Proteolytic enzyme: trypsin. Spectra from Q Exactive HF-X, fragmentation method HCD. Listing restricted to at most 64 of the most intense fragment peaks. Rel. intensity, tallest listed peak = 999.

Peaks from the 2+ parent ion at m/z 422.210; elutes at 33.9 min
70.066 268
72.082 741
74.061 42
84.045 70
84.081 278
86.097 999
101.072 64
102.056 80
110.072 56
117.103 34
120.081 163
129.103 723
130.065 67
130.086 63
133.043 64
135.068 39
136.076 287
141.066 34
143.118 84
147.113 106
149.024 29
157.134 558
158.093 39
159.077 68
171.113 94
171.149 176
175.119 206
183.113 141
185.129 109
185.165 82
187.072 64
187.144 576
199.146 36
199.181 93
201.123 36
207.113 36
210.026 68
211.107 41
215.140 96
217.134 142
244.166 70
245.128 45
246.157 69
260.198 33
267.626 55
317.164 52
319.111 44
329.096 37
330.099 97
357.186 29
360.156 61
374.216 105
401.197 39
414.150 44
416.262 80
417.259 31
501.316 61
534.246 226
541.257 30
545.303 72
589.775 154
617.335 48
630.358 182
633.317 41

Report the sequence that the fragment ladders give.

The precursor ion (m/z 422.210, charge 2+) has a neutral mass of 842.405 Da.

For the y series, read from the C-terminus and start from water plus a proton (19.018):
y1 175.119: +156.101 = R
y2 246.157: +71.038 = A
y3 374.216: +128.059 = Q
y4 534.246: +160.030 = C(+57.02)
y5 633.317: +99.071 = V
Between the last y ion and the whole peptide (MH+): 210.10 = a gap, left open

The steps fix <gap 210.10>VC[Carbamidomethyl]QAR, where a mass stands for residues that they leave open.

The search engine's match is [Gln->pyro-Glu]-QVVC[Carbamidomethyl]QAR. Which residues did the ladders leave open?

210.10: [Gln->pyro-Glu]-QV, 210.100 by calculation
Peptide mass: 842.407 Da (calculated).

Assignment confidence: very high
Fragment ions: 175.119 [y_1+], 246.157 [y_2+], 374.216 [y_3+], 534.246 [y_4+], 267.626 [y_4++], 633.317 [y_5+], 317.164 [y_5++], 211.107 [b_2+], 158.093 [y_1-NH3+], 357.186 [y_3-NH3+], 84.045 [a_1+], 183.113 [a_2+], 72.082 [imm. V], 101.072 [imm. Q], 133.043 [imm. C(cam)]